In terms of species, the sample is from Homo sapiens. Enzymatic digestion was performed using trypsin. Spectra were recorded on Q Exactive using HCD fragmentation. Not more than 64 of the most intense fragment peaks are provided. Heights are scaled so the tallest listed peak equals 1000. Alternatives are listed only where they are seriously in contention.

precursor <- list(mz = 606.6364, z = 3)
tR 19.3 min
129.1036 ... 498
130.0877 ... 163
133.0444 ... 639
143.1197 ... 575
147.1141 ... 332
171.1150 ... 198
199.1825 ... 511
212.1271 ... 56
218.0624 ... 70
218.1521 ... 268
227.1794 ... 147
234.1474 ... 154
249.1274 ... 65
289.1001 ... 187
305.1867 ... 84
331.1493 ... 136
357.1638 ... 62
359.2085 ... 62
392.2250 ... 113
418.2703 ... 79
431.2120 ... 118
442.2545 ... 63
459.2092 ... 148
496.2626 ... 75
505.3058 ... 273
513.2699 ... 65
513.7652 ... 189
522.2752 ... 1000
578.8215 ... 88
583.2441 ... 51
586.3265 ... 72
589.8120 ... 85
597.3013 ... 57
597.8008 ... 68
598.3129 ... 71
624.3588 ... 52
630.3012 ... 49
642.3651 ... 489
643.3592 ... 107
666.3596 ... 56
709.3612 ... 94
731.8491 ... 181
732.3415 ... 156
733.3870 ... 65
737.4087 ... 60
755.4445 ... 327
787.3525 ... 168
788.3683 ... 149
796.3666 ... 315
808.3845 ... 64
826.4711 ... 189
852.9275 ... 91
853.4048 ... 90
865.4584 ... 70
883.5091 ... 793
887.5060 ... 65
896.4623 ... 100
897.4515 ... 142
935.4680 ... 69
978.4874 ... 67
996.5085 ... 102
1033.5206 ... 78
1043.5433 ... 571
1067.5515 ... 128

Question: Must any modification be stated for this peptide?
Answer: No modification to report.

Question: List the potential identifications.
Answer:
1. LLEGQEDHYNNLSASK (99%)

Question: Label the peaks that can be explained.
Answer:
* 147.1141 = y1
* 234.1474 = y2
* 305.1867 = y3
* 392.2250 = y4
* 505.3058 = y5
* 733.3870 = y7
* 896.4623 = y8
* 1033.5206 = y9
* 731.8491 = y13++
* 796.3666 = y14++
* 227.1794 = b2
* 129.1036 = y1-H2O
* 130.0877 = y1-NH3
* 630.3012 = y11-H2O++
* 787.3525 = y14-H2O++
* 199.1825 = a2

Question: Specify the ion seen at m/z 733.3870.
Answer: The peak at m/z 733.3870 belongs to y7, i.e. the last 7 residues (NNLSASK), charge 1+.

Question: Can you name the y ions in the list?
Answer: y1, y2, y3, y4, y5, y7, y8, y9, y13 and y14.

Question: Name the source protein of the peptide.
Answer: Keratin, type I cytoskeletal 19 (KRT19, P08727), residues 383 to 398.